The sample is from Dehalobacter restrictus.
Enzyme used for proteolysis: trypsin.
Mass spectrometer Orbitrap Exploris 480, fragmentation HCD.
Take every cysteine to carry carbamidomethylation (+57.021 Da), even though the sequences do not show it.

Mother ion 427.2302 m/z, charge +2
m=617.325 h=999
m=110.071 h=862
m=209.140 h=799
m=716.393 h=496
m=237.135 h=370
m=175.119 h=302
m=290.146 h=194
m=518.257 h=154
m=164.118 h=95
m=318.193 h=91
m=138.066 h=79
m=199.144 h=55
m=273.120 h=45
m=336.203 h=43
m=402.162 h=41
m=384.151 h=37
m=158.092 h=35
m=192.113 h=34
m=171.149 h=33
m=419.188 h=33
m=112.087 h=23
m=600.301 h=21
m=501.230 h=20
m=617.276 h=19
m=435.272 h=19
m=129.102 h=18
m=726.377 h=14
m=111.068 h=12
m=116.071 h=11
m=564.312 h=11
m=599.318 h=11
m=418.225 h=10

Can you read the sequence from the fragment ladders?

Charge 2+ and m/z 427.2302 put the neutral mass of the precursor at 852.446 Da.

For the y series, read from the C-terminus and start from water plus a proton (19.018):
y1 175.119: +156.101 = R
y2 290.146: +115.027 = D
y3 419.188: +129.042 = E
y4 518.257: +99.069 = V
y5 617.325: +99.068 = V
y6 716.393: +99.068 = V
End of the y ladder to MH+: 137.06 = H

With a proton (1.007) as the starting point, the b ladder from the N-terminus reads:
b2 237.135: +236.128 = a gap (could be H + V, in either order)
b3 336.203: +99.068 = V
b4 435.272: +99.069 = V
b5 564.312: +129.040 = E
Interval from the last b ion to the full peptide (MH+ less H2O): 271.13 = a gap (could be D + R, in either order)

The peptide HVVVEDR is the match, with a theoretical mass of 852.445 Da.

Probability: 99%
Assigned peaks:
175.119 y1+
290.146 y2+
419.188 y3+
518.257 y4+
617.325 y5+
716.393 y6+
237.135 b2+
336.203 b3+
435.272 b4+
564.312 b5+
158.092 y1-NH3+
273.120 y2-NH3+
402.162 y3-NH3+
501.230 y4-NH3+
599.318 y5-H2O+
600.301 y5-NH3+
318.193 b3-H2O+
209.140 a2+
418.225 precursor-H2O++
171.149 internal-VV-CO
199.144 internal-VV
110.071 Imm-H
112.087 Imm-R-NH3